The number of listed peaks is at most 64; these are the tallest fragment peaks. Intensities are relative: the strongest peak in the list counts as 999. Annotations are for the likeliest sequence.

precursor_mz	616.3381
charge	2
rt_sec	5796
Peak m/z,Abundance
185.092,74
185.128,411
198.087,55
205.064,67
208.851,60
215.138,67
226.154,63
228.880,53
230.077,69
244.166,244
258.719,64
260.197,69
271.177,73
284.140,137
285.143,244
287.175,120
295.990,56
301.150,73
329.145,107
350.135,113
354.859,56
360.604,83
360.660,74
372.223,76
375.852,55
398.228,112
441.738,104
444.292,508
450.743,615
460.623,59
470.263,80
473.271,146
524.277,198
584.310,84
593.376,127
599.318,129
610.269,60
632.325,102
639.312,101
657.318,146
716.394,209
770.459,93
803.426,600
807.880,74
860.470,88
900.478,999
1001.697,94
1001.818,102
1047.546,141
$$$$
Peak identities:
- y2, 244.166
- y4, 372.223
- y5, 473.271
- y8, 716.394
- y9, 803.426
- y10, 900.478
- y10^2, 450.743
- y11, 1047.546
- y11^2, 524.277
- b2, 185.128
- y2-H2O, 226.154
- y10-H2O^2, 441.738
- internal PS, 185.092
- internal PSGS, 329.145
Likeliest peptide: ALFPSGSVTGAPK [secure, 99%]
Molecular formula: C56H90N14O17
Explained intensity: 53%
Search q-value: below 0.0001

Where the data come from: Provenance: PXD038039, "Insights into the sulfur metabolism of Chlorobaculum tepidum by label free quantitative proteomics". Source organism: Chlorobaculum tepidum TLS. Conditions of this sample: material: whole cell lysate; time: 20 hours post incubation. Cleavage enzyme: trypsin. Fragmentation: HCD.